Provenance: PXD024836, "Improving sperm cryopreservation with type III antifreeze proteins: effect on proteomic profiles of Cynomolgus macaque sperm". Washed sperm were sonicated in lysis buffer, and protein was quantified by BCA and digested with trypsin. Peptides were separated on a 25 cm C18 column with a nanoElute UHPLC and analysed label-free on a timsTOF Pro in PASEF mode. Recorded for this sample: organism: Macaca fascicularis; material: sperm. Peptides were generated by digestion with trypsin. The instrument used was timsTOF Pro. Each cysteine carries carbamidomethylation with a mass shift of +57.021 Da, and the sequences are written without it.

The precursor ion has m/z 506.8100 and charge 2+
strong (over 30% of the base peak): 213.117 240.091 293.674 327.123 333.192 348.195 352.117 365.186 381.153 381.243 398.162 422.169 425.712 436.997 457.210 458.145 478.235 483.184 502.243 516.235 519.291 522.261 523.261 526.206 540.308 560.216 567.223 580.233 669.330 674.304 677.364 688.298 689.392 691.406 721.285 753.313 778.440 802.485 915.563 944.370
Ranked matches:
* PIIGILMQK [very high]
PTMs: none
Elemental formula: C47H85N11O11S
Monoisotopic mass: 1011.6151 Da
Precursor error: -9.5 ppm
Intensity explained: 17%
Bonds covered: 5 of 8
Neutral mass: 1011.605 Da
Assignments:
* 381.243 = b4
* 519.291 = y4
* 689.392 = y6
* 802.485 = y7
* 915.563 = y8